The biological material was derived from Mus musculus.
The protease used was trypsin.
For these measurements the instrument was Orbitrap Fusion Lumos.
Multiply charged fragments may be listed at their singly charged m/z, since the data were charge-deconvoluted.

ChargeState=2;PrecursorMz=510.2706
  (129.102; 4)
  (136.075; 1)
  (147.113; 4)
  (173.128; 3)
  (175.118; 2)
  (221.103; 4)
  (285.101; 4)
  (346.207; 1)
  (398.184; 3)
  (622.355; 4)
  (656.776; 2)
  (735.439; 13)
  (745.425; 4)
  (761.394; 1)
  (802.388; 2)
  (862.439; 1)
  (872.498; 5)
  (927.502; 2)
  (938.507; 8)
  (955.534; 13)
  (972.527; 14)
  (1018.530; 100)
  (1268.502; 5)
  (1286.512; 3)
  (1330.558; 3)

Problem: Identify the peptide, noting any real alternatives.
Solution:
- M[Oxidation]HLYLGAAK (99%)

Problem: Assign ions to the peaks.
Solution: 735.44: y7 | 872.50: y8 | 622.36: y6 | 129.10: y1-H2O | 285.10: b2 | 221.10: b2-CH4SO | 147.11: y1 | 398.18: b3 | 802.39: b7 | 346.21: y4 | 136.08: imm(Y)

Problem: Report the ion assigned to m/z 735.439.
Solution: Peak at m/z 735.439, assigned y7: the last 7 residues (LYLGAAK), charge 1+.

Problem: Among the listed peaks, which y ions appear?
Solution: y1, y4, y6, y7 and y8.

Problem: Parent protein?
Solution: Acetyl-CoA carboxylase 1 (Acaca, Q5SWU9), residues 1400 to 1408; number of other genes with the same peptide: 1.